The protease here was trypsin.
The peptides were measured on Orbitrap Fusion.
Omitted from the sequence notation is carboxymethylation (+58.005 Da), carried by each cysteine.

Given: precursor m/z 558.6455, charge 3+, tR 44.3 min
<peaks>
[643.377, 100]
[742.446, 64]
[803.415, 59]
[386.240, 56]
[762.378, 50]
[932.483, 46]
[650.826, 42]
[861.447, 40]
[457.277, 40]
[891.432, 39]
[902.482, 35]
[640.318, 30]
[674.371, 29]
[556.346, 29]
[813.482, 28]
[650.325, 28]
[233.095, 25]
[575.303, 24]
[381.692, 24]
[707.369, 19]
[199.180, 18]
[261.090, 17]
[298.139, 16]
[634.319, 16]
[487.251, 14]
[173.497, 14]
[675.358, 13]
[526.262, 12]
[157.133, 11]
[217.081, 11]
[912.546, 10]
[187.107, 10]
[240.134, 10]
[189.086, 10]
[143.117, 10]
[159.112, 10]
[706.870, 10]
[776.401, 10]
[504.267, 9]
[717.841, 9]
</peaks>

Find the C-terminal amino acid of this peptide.
Lysine (K)

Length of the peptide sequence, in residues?
16 residues in total.

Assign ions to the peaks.
VS-CO internal	159.112
VS internal	187.107
APA internal	240.134
b6 2+	381.692
y4	386.240
y5	457.277
b4	487.251
y6	556.346
b5	634.319
y7	643.377
y8	742.446
b6	762.378
y9	813.482
b7	861.447
y10	912.546
b8	932.483

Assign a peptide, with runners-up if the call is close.
KTEQFQVAVSVAPAAK, firm

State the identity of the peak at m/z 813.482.
m/z 813.482 is y9: the last 9 residues (AVSVAPAAK), charge 1+.

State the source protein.
Inter-alpha-trypsin inhibitor heavy chain H4 (ITIH4, P79263), residues 122 to 137 (not unique: other genes encoding it, 17).

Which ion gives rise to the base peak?
m/z 643.377 corresponds to y7, i.e. the last 7 residues (SVAPAAK), charge 1+.